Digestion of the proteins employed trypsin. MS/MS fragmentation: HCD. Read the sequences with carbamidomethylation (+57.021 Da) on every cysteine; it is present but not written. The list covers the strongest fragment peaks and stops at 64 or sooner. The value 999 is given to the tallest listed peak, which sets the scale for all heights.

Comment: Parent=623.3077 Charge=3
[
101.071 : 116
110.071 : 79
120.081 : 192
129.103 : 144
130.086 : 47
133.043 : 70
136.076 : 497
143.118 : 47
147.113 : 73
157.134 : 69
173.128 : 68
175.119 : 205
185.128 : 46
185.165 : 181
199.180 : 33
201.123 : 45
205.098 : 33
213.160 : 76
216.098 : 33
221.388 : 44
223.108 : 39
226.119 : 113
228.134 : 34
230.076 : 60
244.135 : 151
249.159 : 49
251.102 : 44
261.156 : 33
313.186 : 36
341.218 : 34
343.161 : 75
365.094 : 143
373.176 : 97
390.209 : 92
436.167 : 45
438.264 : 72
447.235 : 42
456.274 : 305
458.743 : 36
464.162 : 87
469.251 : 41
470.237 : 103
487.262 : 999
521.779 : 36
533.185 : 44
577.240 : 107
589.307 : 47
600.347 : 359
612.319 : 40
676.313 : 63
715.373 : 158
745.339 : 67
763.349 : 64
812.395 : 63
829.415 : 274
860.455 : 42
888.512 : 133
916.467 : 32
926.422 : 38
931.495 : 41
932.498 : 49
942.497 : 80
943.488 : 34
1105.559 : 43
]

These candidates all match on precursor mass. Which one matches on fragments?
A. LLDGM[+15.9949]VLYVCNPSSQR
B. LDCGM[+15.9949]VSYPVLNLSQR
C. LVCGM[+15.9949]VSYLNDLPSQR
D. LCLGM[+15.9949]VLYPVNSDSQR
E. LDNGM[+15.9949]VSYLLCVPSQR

C fits best. Tally of matched b and y ions: 2 for A, 2 for B, 14 for C, 2 for D and 5 for E.

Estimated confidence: 99%
Assigned peaks: 101.07 = imm Q | 133.04 = imm C(cam) | 136.08 = imm Y | 175.12 = y1 | 185.17 = a2 | 213.16 = b2 | 216.10 = SQ internal | 223.11 = SY-CO internal | 228.13 = LN internal | 230.08 = ND internal | 244.14 = y4^2 | 251.10 = SY internal | 343.16 = LND internal | 365.09 = CGM[+15.9949] internal | 390.21 = y3 | 464.16 = VCGM[+15.9949] internal | 469.25 = y4-H2O | 470.24 = y4-NH3 | 487.26 = y4 | 577.24 = b5 | 600.35 = y5 | 612.32 = b6-CH4SO | 676.31 = b6 | 715.37 = y6 | 745.34 = b7-H2O | 763.35 = b7 | 812.40 = y7-NH3 | 829.42 = y7 | 926.42 = b8 | 942.50 = y8 | 1105.56 = y9